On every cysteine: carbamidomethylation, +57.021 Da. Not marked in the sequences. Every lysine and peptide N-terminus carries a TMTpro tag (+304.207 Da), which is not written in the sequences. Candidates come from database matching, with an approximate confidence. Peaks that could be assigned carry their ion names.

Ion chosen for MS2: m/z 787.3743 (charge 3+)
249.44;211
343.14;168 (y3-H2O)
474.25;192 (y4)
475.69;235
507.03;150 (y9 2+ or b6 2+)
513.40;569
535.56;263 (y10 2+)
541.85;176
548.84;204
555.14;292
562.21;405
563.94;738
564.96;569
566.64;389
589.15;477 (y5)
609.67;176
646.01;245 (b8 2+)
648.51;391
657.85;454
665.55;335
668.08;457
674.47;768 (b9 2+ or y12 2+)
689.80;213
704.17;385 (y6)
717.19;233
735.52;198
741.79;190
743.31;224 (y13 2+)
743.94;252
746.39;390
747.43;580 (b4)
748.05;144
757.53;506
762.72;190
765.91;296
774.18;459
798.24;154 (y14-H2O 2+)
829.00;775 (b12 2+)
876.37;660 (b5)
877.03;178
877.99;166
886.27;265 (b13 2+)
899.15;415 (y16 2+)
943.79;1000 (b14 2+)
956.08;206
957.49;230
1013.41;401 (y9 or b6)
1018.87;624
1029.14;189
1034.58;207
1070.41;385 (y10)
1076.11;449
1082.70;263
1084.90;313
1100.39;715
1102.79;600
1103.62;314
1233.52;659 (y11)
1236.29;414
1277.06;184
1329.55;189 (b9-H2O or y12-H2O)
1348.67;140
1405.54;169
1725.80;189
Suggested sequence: EEAIEHNYGGHDDDLSVR
Confidence in the match: very strong, 99%
Modifications: only the fixed ones; Chemical formula: C93[13C]7H151N27[15N]2O37; Precursor error: +0.4 ppm; Explained intensity: 37%; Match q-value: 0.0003; Source protein: Ubiquitin carboxyl-terminal hydrolase 7 (Usp7, Q6A4J8); Observed mass: 2359.101 Da

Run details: organism=Mus musculus. Mouse liver proteins digested with trypsin, peptides labelled with TMTpro 16-plex, pooled 1:1 across channels, C18 SPE; Orbitrap Eclipse LC-MS with hrMS2, SPS-MS3 or RTS-MS3 acquisition, with or without FAIMS. Sample conditions: material: liver; mixed channels: liver from 8 mouse strains (129S1/SvImJ, A/J, C57BL/6J, CAST/EiJ, NOD/ShiLtJ, NZO/HlLtJ, PWK/PhJ, WSB/EiJ). Protease for the digest: trypsin. Tandem mass spectra were obtained on Orbitrap Eclipse by means of CID fragmentation. Low-resolution MS/MS; allow 0.5 m/z on fragment masses.